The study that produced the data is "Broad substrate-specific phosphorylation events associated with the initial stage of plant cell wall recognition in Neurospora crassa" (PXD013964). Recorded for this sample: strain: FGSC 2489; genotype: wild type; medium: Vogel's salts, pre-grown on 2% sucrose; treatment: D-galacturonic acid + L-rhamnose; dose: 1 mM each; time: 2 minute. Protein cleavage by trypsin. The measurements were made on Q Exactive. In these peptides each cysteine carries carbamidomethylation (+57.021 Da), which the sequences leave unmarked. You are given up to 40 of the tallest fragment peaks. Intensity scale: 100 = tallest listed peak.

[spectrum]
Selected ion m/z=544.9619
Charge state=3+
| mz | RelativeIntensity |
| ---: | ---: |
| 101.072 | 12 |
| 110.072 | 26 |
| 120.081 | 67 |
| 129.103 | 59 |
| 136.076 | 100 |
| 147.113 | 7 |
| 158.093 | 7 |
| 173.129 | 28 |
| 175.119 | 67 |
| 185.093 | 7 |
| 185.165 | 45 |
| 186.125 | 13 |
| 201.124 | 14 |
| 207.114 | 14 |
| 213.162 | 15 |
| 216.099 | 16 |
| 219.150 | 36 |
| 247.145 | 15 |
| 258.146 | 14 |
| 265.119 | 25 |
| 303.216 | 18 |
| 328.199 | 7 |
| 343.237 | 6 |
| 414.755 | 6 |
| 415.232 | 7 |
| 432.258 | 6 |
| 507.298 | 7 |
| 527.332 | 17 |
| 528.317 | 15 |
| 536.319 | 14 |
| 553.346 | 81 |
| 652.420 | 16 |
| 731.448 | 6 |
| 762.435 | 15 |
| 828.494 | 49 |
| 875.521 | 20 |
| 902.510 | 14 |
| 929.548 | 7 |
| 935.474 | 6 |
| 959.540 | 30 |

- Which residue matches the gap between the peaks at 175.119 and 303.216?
  With a residue mass of 128.095, lysine (K) matches the gap of 128.097.

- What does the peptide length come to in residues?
  Number of residues: 14.

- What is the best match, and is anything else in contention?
  VFSQQNTPSVIEKR 99%

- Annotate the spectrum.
  y1 (175.119); y2 (303.216); y3 (432.258); y6 (731.448); y7 (828.494); y7^2 (414.755); y8 (929.548); b2 (247.145); y1-17 (158.093); y3-17 (415.232); y4-18 (527.332); y4-17 (528.317); a2 (219.150); imm Q (101.072); imm F (120.081)